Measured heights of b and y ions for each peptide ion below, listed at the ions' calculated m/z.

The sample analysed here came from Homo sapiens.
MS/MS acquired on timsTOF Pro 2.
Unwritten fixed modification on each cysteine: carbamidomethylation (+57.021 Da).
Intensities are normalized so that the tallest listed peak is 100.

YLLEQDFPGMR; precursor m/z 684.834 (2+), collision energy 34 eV
277.155 / 100 b2
306.159 / 60 y2
363.181 / 53 y3
390.239 / 32 b3
460.234 / 76 y4
519.281 / 41 b4
607.302 / 86 y5
647.340 / 27 b5
722.329 / 61 y6
762.367 / 33 b6
850.388 / 57 y7
909.435 / 11 b7
979.430 / 46 y8
1092.514 / 61 y9

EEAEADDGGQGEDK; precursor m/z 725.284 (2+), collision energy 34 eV
259.092 / 75 b2
330.130 / 61 b3
391.182 / 44 y3
448.204 / 10 y4
459.172 / 28 b4
530.209 / 25 b5
576.262 / 61 y5
633.284 / 19 y6
645.236 / 38 b6
690.305 / 100 y7
805.332 / 23 y8
817.285 / 10 b8
874.306 / 10 b9
920.359 / 11 y9
991.396 / 48 y10
1120.439 / 10 y11
1191.476 / 30 y12

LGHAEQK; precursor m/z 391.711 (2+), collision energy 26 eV
275.171 / 20 y2
308.172 / 28 b3
379.209 / 34 b4
404.214 / 19 y3
475.251 / 40 y4
508.251 / 56 b5
612.310 / 15 y5
636.310 / 25 b6
669.331 / 100 y6

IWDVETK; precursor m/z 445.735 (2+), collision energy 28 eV
248.160 / 26 y2
300.171 / 11 b2
377.203 / 22 y3
415.198 / 12 b3
476.271 / 16 y4
591.298 / 100 y5
777.378 / 56 y6

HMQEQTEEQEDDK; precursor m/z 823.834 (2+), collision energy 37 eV
262.140 / 22 y2
269.107 / 79 b2
377.167 / 53 y3
397.165 / 38 b3
506.209 / 42 y4
526.208 / 100 b4
634.268 / 36 y5
654.266 / 33 b5
755.314 / 46 b6
763.310 / 53 y6
884.357 / 9 b7
892.353 / 34 y7
993.401 / 19 y8
1013.399 / 9 b8
1250.502 / 36 y10
1270.500 / 32 b10
1385.527 / 10 b11

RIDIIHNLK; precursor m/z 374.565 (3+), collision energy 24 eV
374.240 / 17 y3
374.727 / 40 b6++
385.219 / 43 b3
431.748 / 8 b7++
498.303 / 42 b4
511.299 / 100 y4
611.388 / 40 b5
748.446 / 16 b6

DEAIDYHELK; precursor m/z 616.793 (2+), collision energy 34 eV
245.077 / 56 b2
260.197 / 19 y2
316.114 / 53 b3
389.239 / 52 y3
429.198 / 58 b4
526.298 / 33 y4
544.225 / 7 b5
689.362 / 62 y5
707.288 / 33 b6
804.389 / 100 y6
844.347 / 7 b7
917.473 / 53 y7
973.390 / 16 b8
988.510 / 40 y8